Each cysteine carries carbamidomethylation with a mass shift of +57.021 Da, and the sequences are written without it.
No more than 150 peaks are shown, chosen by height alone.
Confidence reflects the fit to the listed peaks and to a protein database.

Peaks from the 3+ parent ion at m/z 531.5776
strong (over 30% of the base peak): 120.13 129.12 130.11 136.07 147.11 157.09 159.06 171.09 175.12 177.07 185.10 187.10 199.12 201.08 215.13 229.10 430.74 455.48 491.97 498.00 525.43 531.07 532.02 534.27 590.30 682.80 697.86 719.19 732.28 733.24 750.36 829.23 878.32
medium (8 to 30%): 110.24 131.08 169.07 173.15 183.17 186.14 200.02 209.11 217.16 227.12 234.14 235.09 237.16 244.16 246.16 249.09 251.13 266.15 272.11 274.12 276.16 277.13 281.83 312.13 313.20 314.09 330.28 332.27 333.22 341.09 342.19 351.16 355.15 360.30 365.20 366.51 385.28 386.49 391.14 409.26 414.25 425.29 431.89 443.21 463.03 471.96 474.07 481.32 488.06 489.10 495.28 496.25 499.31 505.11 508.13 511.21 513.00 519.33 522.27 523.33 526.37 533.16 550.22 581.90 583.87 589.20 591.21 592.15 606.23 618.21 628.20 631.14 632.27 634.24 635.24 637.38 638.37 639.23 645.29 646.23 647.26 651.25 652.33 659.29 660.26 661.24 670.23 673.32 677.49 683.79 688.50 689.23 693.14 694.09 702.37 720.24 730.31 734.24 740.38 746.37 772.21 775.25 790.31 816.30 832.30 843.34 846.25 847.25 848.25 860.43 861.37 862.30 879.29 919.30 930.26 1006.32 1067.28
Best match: IDPTCSSLEFMHR - very high
PTMs: only the fixed ones | Chemical formula: C67H105N19O22S2 | Intensity explained: 14% | Bond coverage: 12 of 12 | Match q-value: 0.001 | Source protein: Splicing factor 3B subunit 3 (Sf3b3, Q9W0M7) | Location: 940-952 | Measured neutral mass: 1591.711 Da
Explained peaks:
120.13  Imm-F
175.12  y1
201.08  a2
229.10  b2
312.13  y2
443.21  y3
583.87  y9++
590.30  y4
591.21  y4 13C
634.24  y10++
682.80  y11++
719.19  y5
720.24  y5 13C
740.38  y12++
832.30  y6
919.30  y7
1006.32  y8

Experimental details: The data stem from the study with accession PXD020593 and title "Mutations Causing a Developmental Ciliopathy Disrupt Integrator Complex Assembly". Organisms in this study: Drosophila melanogaster and Homo sapiens. Conditions of this sample: strain: S2. Digested with trypsin. Acquisition was done on Orbitrap Fusion. Fragment tolerance: 0.5 m/z.